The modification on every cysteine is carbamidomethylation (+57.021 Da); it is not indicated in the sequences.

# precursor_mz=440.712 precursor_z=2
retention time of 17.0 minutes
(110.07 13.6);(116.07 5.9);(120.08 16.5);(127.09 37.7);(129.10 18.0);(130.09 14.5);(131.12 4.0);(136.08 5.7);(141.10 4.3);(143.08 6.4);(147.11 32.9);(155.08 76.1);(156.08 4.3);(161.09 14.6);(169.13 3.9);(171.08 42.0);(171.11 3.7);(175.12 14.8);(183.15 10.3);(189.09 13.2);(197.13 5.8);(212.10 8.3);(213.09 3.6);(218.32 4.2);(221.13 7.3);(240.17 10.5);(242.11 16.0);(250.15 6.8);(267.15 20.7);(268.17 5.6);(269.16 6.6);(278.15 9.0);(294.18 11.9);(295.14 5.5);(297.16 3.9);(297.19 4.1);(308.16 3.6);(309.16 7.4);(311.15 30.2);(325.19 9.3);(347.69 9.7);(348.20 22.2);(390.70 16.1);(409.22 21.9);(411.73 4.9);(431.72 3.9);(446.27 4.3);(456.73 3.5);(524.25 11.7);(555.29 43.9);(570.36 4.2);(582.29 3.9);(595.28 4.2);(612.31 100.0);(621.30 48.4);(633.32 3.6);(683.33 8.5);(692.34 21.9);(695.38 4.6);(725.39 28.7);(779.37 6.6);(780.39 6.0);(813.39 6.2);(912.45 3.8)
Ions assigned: 175.12 (y1); 409.22 (y3); 524.25 (y4); 621.30 (y5); 311.15 (y5++); 692.34 (y6); 779.37 (y7); 189.09 (b2); 171.08 (b2-H2O); 242.11 (b3-H2O); 161.09 (a2); 136.08 (Y immonium)
Proposed sequence: TSAPDYAR
Posterior probability: 0.99
Elemental formula: C37H57N11O14; Calculated monoisotopic mass: 879.4086 Da; Share of listed intensity explained: 27%; Bond coverage: 6 of 7; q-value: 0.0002; Protein: Magnesium-dependent phosphatase (A0A0F7SP69); Species: Phaffia rhodozyma

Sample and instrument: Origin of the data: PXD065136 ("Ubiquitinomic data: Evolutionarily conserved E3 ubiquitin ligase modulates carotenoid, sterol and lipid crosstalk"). The sample originates from Phaffia rhodozyma. Conditions of this sample: strain: CBS 6938; genotype: wild type; material: cells; time: 12 h culture; extract: K-ε-GG ubiquitin remnant peptide enrichment. Protease for the digest: trypsin. Recorded with HCD fragmentation (instrument: Q Exactive HF-X).